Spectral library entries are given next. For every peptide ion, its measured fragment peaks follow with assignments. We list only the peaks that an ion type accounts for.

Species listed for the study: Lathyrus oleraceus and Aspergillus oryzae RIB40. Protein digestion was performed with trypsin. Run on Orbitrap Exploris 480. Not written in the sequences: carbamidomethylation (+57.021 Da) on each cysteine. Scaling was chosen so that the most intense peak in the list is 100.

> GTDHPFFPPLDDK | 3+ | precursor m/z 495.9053
120.081=100 = Imm-F
129.103=29 = y1-H2O
130.087=16 = y1-NH3
147.114=16 = y1
262.140=25 = y2
342.683=40 = y6^2
377.168=17 = y3
587.309=61 = y5
655.283=33 = b6
684.357=46 = y6
802.357=44 = b7
Match confidence: secure

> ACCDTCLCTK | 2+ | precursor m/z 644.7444
129.103=25 = y1-H2O
130.087=21 = y1-NH3
133.044=28 = Imm-C(cam)
204.083=45 = a2
232.076=60 = b2
248.160=20 = y2
408.193=27 = y3
521.277=24 = y4
609.224=17 = y9^2
681.312=17 = y5
782.352=33 = y6
897.391=42 = y7
1057.410=100 = y8
Match confidence: secure

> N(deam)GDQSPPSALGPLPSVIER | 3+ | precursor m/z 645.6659
127.087=6 = int GP-CO
155.082=12 = int GP
157.097=2 = int SP-CO
167.082=2 = int SP-H2O
173.056=2 = b2
175.119=6 = y1
183.149=19 = int PL-CO
185.092=3 = int SP
211.144=7 = int PL
264.134=2 = int SPP-H2O
266.150=1 = int PSV-H2O
268.166=5 = int LGP
282.145=3 = int SPP
284.160=1 = int PSV
288.084=3 = b3
304.162=1 = y2
350.703=29 = y6^2
353.182=5 = int PPSA
416.140=2 = b4
417.246=3 = y3
455.771=3 = y8^2
466.266=5 = int PPSAL
484.282=3 = y9^2
486.151=3 = b5-NH3
503.174=4 = b5
516.313=3 = y4
523.287=5 = int PPSALG
582.215=2 = b6-H2O
600.227=4 = b6
603.348=11 = y5
682.391=3 = y6-H2O
683.380=3 = y6-NH3
700.401=100 = y6
707.911=2 = y14-H2O^2
716.914=10 = y14^2
766.301=6 = b8-H2O
784.313=3 = b8
813.485=7 = y7
837.335=10 = b9-H2O
855.349=21 = b9
910.538=33 = y8
967.560=30 = y9
997.461=2 = a11
1007.445=5 = b11-H2O
1025.454=14 = b11
Match confidence: secure

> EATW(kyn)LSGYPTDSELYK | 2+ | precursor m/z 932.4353
136.076=6 = Imm-Y
173.092=11 = a2
183.077=6 = b2-H2O
201.086=11 = b2
284.124=16 = b3-H2O
292.129=36 = int TW(kyn)
302.132=7 = b3
310.175=8 = y2
314.136=5 = int PTD
405.214=5 = int TW(kyn)L
423.261=7 = y3
474.198=13 = b4-H2O
492.210=11 = b4
530.208=10 = int PTDSE
587.287=8 = b5-H2O
605.293=6 = b5
639.337=16 = y5
643.291=13 = int PTDSEL
754.363=5 = y6
773.361=5 = y13-NH3^2
952.463=100 = y8
1115.520=18 = y9
1172.544=46 = y10
1259.579=88 = y11
1372.665=24 = y12
Match confidence: probable